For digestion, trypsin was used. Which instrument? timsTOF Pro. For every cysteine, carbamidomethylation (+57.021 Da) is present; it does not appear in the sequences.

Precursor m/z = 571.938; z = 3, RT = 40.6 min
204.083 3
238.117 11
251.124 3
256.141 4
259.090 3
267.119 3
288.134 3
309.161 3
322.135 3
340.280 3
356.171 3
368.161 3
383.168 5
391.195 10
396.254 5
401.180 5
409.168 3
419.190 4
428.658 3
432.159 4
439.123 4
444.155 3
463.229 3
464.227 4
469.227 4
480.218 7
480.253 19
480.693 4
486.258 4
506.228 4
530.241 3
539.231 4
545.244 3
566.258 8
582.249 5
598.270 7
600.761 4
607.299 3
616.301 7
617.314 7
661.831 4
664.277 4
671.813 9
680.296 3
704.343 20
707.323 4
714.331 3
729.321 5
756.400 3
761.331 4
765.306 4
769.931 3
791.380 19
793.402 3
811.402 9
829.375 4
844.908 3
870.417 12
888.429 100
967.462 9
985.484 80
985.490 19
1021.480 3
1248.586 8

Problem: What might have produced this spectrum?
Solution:
* YPASYFPPSSHAYAR, probability 99%

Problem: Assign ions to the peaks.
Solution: y8 = 888.429 | y9 = 985.484 | y6 = 704.343 | y4 = 480.253 | y7 = 791.380 | y8-H2O = 870.417 | a4 = 391.195 | y9-H2O = 967.462 | precursor-NH3(3+) = 566.258 | y5 = 617.314 | int(PSSHA) = 480.218 | b4-H2O = 401.180 | b5 = 582.249 | b6 = 729.321 | int(SSHA) = 383.168 | b4 = 419.190 | b14-H2O(2+) = 761.331 | y5(2+) = 309.161 | y4-NH3 = 463.229

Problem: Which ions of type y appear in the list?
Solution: y4, y5, y6, y7, y8 and y9.

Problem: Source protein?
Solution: Extracellular matrix protein 1-like (LOC113061992, A0A6P6LV18, Carassius auratus), residues 57 to 71.